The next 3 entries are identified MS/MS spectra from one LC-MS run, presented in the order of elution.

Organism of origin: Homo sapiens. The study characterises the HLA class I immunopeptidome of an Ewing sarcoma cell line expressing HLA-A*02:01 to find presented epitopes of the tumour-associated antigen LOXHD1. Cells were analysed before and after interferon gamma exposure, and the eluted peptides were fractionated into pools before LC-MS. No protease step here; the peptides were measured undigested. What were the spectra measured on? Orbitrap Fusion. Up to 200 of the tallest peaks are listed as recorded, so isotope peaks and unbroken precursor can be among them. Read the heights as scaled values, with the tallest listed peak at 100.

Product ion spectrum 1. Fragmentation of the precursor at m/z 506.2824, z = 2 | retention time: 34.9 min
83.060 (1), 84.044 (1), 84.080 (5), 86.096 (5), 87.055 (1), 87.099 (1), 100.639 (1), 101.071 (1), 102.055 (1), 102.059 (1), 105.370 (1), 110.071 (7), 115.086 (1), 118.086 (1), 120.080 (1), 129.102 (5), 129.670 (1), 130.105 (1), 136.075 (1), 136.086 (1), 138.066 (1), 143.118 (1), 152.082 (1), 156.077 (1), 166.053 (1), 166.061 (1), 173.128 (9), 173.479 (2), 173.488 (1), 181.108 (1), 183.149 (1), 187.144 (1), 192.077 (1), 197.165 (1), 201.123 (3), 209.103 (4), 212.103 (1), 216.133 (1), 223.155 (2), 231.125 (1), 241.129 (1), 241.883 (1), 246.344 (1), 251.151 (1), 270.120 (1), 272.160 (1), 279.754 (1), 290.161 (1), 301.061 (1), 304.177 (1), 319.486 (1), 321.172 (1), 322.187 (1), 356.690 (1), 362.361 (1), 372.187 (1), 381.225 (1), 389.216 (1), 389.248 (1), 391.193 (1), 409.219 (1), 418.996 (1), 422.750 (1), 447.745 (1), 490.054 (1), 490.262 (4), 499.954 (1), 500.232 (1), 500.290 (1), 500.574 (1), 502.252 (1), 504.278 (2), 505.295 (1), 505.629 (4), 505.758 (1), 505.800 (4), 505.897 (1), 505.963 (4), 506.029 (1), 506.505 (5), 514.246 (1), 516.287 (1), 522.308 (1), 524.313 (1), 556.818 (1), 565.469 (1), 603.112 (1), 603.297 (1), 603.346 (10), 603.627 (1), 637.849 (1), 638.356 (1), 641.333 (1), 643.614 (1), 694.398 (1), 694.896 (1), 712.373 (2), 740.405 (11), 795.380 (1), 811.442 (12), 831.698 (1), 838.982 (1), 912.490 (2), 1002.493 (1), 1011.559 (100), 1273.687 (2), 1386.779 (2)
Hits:
1. SIAHITRDV [0.99]
Modifications: none
Cleavages seen: 6 of 8
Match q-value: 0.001
Assignments:
m/z 118.086: y1
m/z 389.216: y3
m/z 490.262: y4
m/z 603.346: y5
m/z 740.405: y6
m/z 811.442: y7
m/z 201.123: b2
m/z 272.160: b3
m/z 409.219: b4
m/z 522.308: b5
m/z 447.745: b8²⁺
m/z 372.187: y3-NH3
m/z 381.225: b7-H2O²⁺
m/z 173.128: a2
m/z 1011.559: precursor
m/z 322.187: int. IAH
m/z 86.096: immonium L/I
m/z 110.071: immonium H
m/z 87.099: immonium L/I isotope

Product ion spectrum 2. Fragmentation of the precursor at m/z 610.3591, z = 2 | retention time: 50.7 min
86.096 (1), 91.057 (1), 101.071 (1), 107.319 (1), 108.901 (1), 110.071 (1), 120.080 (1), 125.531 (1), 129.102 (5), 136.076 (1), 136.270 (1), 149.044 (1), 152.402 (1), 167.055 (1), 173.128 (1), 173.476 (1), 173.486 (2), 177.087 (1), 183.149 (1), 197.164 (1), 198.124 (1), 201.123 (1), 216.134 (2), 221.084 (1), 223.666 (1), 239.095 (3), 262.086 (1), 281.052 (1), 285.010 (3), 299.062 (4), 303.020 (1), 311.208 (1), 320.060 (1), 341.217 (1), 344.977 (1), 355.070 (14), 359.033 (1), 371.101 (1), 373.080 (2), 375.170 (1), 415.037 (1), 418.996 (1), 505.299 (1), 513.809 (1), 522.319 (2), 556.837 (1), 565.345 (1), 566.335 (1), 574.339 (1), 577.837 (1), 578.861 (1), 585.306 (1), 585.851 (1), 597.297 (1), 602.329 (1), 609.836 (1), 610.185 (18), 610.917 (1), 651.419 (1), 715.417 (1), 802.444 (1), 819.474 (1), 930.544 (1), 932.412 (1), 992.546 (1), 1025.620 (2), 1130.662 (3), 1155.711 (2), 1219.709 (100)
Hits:
1. KVM(+15.99)NLISKLSA [0.90]
Modifications: oxidation on M3
Cleavages seen: 7 of 10
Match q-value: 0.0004
Assignments:
m/z 177.087: y2
m/z 505.299: y5
m/z 992.546: y9
m/z 602.329: b5
m/z 715.417: b6
m/z 802.444: b7
m/z 930.544: b8
m/z 522.319: b9²⁺
m/z 1130.662: b10
m/z 311.208: b3-CH4SO
m/z 585.306: b5-NH3
m/z 651.419: b6-CH4SO
m/z 1025.620: b9-H2O
m/z 513.809: b9-NH3²⁺
m/z 574.339: a5
m/z 1219.709: precursor
m/z 86.096: immonium L/I

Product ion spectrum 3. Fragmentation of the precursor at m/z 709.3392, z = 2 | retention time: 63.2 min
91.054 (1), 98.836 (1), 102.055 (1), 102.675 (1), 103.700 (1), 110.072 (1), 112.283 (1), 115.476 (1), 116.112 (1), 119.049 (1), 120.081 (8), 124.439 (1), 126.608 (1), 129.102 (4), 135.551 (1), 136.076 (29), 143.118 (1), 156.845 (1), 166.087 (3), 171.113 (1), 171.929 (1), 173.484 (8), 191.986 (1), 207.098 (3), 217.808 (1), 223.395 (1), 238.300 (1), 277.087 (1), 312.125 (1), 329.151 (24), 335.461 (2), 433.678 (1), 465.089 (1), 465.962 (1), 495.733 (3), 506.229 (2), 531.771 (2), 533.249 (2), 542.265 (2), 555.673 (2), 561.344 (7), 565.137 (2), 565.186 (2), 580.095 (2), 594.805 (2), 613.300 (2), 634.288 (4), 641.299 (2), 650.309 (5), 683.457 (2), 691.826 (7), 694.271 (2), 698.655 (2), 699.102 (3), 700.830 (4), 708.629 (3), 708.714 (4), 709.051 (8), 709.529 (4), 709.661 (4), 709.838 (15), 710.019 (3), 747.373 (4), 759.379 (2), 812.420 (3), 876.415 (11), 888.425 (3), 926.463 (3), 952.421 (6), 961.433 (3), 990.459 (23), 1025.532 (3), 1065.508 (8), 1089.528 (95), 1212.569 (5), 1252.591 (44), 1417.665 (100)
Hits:
1. KTM(+15.99)EQLENVYF [0.99]
Modifications: oxidation on M3
Cleavages seen: 7 of 10
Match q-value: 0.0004
Assignments:
m/z 166.087: y1
m/z 329.151: y2
m/z 542.265: y4
m/z 506.229: b4
m/z 634.288: b5
m/z 747.373: b6
m/z 876.415: b7
m/z 990.459: b8
m/z 495.733: b8²⁺
m/z 1089.528: b9
m/z 1252.591: b10
m/z 812.420: b7-CH4SO
m/z 926.463: b8-CH4SO
m/z 1025.532: b9-CH4SO
m/z 700.830: precursor-NH3²⁺
m/z 1417.665: precursor
m/z 277.087: int. M(+15.99)E
m/z 102.055: immonium E
m/z 120.081: immonium F
m/z 136.076: immonium Y